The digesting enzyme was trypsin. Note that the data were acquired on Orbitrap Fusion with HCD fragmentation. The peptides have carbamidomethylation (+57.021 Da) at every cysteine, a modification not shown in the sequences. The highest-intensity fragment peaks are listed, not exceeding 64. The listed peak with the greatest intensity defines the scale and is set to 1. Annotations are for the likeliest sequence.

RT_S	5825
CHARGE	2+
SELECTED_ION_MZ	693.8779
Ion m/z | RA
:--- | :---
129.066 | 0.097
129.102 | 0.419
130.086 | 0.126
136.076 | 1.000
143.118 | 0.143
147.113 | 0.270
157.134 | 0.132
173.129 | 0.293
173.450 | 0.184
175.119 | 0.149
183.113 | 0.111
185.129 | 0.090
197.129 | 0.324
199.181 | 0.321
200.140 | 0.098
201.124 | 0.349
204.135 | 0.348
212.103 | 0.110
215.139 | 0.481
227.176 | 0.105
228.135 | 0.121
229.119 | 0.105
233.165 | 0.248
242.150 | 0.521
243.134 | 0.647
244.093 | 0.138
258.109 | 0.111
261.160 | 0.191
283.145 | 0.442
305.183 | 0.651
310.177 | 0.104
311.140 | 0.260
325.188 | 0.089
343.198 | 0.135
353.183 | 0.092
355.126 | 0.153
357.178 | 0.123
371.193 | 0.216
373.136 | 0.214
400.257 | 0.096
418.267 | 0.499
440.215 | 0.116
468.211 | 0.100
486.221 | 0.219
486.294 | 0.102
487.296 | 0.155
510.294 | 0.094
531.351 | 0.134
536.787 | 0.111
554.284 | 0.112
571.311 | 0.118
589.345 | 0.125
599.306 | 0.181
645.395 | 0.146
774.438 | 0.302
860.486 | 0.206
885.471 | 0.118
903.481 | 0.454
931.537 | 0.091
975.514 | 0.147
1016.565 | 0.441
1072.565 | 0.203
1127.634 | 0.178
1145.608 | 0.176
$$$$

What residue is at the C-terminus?
Lysine, symbol K.

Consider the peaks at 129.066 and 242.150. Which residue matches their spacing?
The gap amounts to 113.084; the matching residue is leucine or isoleucine (L/I) at residue mass 113.084.

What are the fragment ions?
129.07 (b(2)) | 129.10 (y(1)-H2O) | 130.09 (y(1)-NH3) | 147.11 (y(1)) | 204.14 (y(2)) | 242.15 (b(3)) | 305.18 (y(3)) | 343.20 (a(4)) | 353.18 (b(4)-H2O) | 355.13 (internal EEN-H2O) | 357.18 (internal ENI) | 371.19 (b(4)) | 373.14 (internal EEN) | 400.26 (y(4)-H2O) | 418.27 (y(4)) | 486.22 (internal LEEN) | 531.35 (y(5)) | 645.40 (y(6)) | 774.44 (y(7)) | 885.47 (y(8)-H2O) | 903.48 (y(8)) | 1016.57 (y(9)) | 1145.61 (y(10))

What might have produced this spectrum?
GALELEENILTGK (0.99)

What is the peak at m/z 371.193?
m/z 371.193 is labelled b(4), which refers to the first 4 residues (GALE), charge 1+.

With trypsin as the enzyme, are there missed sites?
None were missed.